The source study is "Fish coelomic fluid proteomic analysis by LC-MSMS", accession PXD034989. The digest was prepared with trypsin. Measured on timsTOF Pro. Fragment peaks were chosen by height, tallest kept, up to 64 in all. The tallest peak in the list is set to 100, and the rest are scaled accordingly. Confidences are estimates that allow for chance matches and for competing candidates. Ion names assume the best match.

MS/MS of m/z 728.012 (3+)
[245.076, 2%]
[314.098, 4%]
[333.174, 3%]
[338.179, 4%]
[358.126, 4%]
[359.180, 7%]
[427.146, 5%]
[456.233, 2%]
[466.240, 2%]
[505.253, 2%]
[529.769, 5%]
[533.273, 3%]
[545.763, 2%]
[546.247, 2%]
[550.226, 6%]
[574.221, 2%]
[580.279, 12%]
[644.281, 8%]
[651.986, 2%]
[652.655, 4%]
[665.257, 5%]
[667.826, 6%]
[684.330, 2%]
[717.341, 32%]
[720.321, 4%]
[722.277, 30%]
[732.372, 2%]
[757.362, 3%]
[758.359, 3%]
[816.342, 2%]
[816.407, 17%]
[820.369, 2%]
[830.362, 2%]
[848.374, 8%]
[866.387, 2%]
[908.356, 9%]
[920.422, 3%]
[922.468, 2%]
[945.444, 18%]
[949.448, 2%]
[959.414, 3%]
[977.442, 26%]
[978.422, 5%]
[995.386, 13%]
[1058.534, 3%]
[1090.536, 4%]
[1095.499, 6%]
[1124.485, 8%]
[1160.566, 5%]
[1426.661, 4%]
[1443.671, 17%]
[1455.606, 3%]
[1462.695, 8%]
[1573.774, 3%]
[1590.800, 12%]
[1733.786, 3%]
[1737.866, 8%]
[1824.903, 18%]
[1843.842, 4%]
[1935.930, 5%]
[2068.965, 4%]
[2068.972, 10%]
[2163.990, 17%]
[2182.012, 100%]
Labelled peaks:
338.179,y2 +YR
466.240,y3 +Q
580.279,y4 +N
717.341,y5 +H
359.180,y5++
816.407,y6 +V
945.444,y7 +E
1058.534,y8 +L
529.769,y8++
667.826,y10++ +EF
1462.695,y11 +Q
1590.800,y12 +K
1737.866,y13 +F
1824.903,y14 +S
651.986,y15+++ +E
2068.972,y16 +D
358.126,b3 +(+42.01)-ADE
720.321,b6 +SFK
848.374,b7 +Q
1124.485,b9 +EF
1573.774,y12-NH3
1935.930,y15-H2O
427.146,b4-H2O
574.221,b5-H2O
830.362,b7-H2O
959.414,b8-H2O
2182.012,parent
533.273,int. FKQE
Likeliest peptide: (+42.01)-ADESFKQEFLEVHNQYR
Match probability: 99%
Other candidates: none in contention
Modifications: acetylation on the N-terminus
Molecular formula: C97H140N26O32
Cleavages seen: 14 of 16
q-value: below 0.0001
Observed mass: 2181.014 Da
Stretches of unproven order: E8-F9, Y16-R17